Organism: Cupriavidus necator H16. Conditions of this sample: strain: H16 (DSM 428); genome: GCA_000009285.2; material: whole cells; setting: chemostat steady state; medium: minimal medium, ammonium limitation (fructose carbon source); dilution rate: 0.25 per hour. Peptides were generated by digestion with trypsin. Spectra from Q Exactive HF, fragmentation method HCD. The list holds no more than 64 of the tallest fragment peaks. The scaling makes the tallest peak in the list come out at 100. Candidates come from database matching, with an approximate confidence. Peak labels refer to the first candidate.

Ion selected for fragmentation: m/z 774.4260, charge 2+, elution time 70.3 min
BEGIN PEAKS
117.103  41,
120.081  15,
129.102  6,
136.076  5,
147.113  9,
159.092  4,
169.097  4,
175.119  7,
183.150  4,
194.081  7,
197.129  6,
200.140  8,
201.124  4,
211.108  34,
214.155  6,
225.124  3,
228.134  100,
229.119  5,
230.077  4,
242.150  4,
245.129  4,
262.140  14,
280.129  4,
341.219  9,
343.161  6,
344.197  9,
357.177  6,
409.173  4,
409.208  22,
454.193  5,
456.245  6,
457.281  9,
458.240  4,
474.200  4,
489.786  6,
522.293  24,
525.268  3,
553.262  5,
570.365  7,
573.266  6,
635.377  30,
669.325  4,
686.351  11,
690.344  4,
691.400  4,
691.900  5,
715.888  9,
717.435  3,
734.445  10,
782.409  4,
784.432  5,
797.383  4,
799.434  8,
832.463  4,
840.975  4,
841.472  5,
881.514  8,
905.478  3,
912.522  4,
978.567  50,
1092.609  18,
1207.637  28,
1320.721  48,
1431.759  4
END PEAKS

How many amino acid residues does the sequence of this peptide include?
Residue count: 13.

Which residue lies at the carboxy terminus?
K, lysine.

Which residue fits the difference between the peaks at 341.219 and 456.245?
The observed gap, 115.026, agrees with the residue mass of aspartate (D), 115.027.

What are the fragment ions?
b2 (228.134); y8 (978.567); y11 (1320.721); b2-NH3 (211.108); y5 (635.377); y10 (1207.637); y4 (522.293); y3 (409.208); y9 (1092.609); imm(F) (120.081); y2 (262.140); y6 (734.445); int(PFV) (344.197); y1 (147.113); int(PFVL) (457.281); y12-H2O++ (715.888); b3 (341.219); y7 (881.514); a2 (200.140); int(PFVLL) (570.365); int(QL-CO) (214.155); b4 (456.245); int(QLD) (357.177); y1-H2O (129.102); y8++ (489.786); int(LDN) (343.161); int(LD) (229.119); b5-NH3 (553.262); int(LD-CO) (201.124); int(DN) (230.077); int(PF) (245.129); y12-NH3 (1431.759); int(QL) (242.150); int(NPFV) (458.240); int(DNPF) (474.200); b7-NH3 (797.383); int(PFVLLF) (717.435)

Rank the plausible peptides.
#1 VQLDNPFVLLFDK: 0.99

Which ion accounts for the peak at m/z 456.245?
m/z 456.245 is b4: the first 4 residues (VQLD), charge 1+.